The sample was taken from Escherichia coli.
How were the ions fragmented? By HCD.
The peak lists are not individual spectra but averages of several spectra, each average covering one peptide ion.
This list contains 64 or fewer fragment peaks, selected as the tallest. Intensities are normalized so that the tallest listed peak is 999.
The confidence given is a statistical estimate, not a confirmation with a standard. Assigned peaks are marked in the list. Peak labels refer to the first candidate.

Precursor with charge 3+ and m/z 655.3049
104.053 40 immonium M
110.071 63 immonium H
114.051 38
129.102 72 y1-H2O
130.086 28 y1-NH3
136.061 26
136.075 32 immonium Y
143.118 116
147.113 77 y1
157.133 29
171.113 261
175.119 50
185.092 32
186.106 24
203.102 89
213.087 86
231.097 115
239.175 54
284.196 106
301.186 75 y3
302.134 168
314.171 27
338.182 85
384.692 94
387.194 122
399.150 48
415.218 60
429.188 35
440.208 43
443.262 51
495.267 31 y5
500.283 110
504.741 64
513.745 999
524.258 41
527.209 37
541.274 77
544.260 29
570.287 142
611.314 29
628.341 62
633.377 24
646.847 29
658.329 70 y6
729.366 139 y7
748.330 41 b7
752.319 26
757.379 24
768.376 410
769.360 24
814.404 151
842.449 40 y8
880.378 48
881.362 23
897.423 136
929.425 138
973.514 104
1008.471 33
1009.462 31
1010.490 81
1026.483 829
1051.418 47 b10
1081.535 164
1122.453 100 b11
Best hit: KGNMTSEMDGAIAYGHPGK
Assignment confidence: 0.90
Monoisotopic mass: 1962.8928 Da; Intensity explained: 13%; Taxon: Escherichia coli; Order not fixed by the main ion series: K1-E7, M8-G10, G15-H16, P17-G18